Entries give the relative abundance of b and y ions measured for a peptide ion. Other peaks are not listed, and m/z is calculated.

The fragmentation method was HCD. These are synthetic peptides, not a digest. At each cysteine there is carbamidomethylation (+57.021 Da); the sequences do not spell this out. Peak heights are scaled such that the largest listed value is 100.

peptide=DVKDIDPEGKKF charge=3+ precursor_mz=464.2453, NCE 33
166.086 12 y1
215.103 6 b2
229.616 1 b4^2
240.152 3 y4^2
286.158 1 b5^2
294.181 17 y2
304.674 1 y5^2
343.198 4 b3
343.671 3 b6^2
353.200 100 y6^2
392.198 1 b7^2
410.714 3 y7^2
422.276 2 y3
458.225 20 b4
467.256 1 y8^2
479.298 17 y4
524.769 3 y9^2
571.309 14 b5
588.817 8 y10^2
608.340 10 y5
613.325 1 b11^2
638.351 1 y11^2
686.336 20 b6
705.393 15 y6
783.388 1 b7
820.420 1 y7
912.431 1 b8
933.504 1 y8
1048.531 1 y9
1097.547 1 b10

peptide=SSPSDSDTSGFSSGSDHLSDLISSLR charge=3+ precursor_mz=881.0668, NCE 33
175.071 12 b2
175.119 100 y1
272.124 38 b3
288.203 8 y2
462.267 27 y4
570.822 16 y10^2
575.351 9 y5
628.336 10 y11^2
688.435 31 y6
700.362 24 y13^2
743.878 15 y14^2
787.394 40 y15^2
803.462 15 y7
889.439 31 y17^2
890.494 54 y8
932.955 41 y18^2
983.479 38 y19^2
1003.578 31 y9
1040.993 23 y20^2
1140.637 13 y10
1142.022 24 y22^2
1399.718 30 y13

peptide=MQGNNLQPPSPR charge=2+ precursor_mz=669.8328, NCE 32
175.119 3 y1
260.106 14 b2
272.172 7 y2
317.128 2 b3
359.204 3 y3
456.257 3 y4
545.214 2 b5
553.309 100 y5
681.368 23 y6
786.356 2 b7
794.452 9 y7
908.495 7 y8
1022.538 3 y9
1079.559 53 y10

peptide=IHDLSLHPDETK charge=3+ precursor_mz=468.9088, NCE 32
147.113 13 y1
248.160 34 y2
251.150 40 b2
295.145 20 y5^2
363.674 12 y6^2
366.177 17 b3
377.203 9 y3
408.722 4 b7^2
420.217 2 y7^2
463.733 7 y8^2
479.261 6 b4
492.230 11 y4
514.762 3 b9^2
520.275 8 y9^2
566.293 36 b5
577.788 17 y10^2
579.283 5 b10^2
589.283 100 y5
629.807 1 b11^2
646.318 13 y11^2
679.377 9 b6
726.342 12 y6
816.436 2 b7
839.426 3 y7
926.458 8 y8
1039.542 3 y9
1154.569 2 y10

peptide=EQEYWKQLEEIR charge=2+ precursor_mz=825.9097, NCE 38
175.119 41 y1
258.108 43 b2
288.203 55 y2
387.151 33 b3
417.246 24 y3
458.267 7 y7^2
546.288 22 y4
550.214 4 b4
551.306 3 y8^2
632.838 3 y9^2
659.372 43 y5
697.359 2 y10^2
736.294 3 b5
787.431 71 y6
864.389 1 b6
915.526 100 y7
992.447 2 b7
1101.605 71 y8
1264.668 32 y9
1393.711 22 y10

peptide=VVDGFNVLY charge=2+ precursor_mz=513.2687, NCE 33
182.081 100 y1
199.144 9 b2
295.165 25 y2
314.171 5 b3
518.261 8 b5
632.304 39 b6
731.372 24 b7